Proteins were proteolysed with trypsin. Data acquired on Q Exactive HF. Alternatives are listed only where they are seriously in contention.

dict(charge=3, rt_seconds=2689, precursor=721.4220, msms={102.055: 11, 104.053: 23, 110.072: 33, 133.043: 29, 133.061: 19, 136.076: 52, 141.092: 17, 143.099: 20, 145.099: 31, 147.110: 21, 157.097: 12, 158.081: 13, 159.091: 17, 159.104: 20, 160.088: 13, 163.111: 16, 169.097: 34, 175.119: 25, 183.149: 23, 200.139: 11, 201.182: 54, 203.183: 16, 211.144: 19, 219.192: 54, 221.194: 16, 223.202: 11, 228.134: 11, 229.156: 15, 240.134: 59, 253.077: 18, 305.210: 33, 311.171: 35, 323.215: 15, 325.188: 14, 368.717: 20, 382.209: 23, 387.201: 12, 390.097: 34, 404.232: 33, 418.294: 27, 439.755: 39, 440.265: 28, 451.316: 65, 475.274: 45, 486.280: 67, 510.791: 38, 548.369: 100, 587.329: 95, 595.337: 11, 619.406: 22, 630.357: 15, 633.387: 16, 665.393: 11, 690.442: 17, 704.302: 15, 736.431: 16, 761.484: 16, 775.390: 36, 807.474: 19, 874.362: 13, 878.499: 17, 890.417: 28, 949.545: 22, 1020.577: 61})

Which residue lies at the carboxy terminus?
K (lysine).

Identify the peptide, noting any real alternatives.
- [+304.2054]-FAAAAAAAAPAAAAAAAPK[+304.2054]: very strong

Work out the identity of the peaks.
240.134 (int. AAP), 305.210 (intact tag), 311.171 (int. AAAP), 382.209 (int. PAAAA), 451.316 (y1), 548.369 (y2), 619.406 (y3), 665.393 (b4), 690.442 (y4), 736.431 (b5), 761.484 (y5), 807.474 (b6), 878.499 (b7), 949.545 (b8), 1020.577 (b9)